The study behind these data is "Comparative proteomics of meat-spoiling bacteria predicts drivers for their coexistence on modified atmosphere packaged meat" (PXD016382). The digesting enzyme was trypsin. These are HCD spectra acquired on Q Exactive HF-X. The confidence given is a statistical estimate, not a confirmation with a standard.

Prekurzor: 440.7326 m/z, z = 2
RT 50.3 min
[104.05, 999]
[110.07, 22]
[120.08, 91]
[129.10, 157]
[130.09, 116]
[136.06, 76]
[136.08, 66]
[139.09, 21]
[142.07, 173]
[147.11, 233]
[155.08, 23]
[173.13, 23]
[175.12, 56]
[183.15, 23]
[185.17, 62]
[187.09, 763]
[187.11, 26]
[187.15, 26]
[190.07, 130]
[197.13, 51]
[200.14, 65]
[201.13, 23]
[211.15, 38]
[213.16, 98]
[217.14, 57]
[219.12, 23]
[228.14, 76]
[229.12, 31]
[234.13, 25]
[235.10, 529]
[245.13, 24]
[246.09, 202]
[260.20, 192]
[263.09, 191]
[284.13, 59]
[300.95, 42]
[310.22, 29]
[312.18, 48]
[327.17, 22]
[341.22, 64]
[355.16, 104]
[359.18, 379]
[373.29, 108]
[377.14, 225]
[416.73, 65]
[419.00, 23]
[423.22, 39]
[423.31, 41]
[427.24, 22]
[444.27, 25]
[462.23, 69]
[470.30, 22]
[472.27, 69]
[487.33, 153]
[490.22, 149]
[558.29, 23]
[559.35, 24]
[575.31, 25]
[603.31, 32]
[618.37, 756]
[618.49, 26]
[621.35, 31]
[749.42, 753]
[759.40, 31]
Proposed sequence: MMMNLLK
Match probability: 0.99
Precursor error: +14.3 ppm | Explained intensity: 66% | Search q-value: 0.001 | Source protein: Ribonuclease J (rnjB, A0A1D2KR52) | Residues: 378-384 | Protein's organism: Brochothrix thermosphacta | Residues the ladder does not order: none
Interpreted peaks: 104.05 is imm M | 129.10 is y1-H2O | 130.09 is y1-NH3 | 147.11 is y1 | 200.14 is internal NL-CO | 228.14 is internal NL | 235.10 is a2 | 246.09 is internal MN | 260.20 is y2 | 263.09 is b2 | 341.22 is internal NLL | 359.18 is internal MNL | 373.29 is y3 | 377.14 is internal MMN | 472.27 is internal MNLL | 487.33 is y4 | 490.22 is internal MMNL | 618.37 is y5 | 749.42 is y6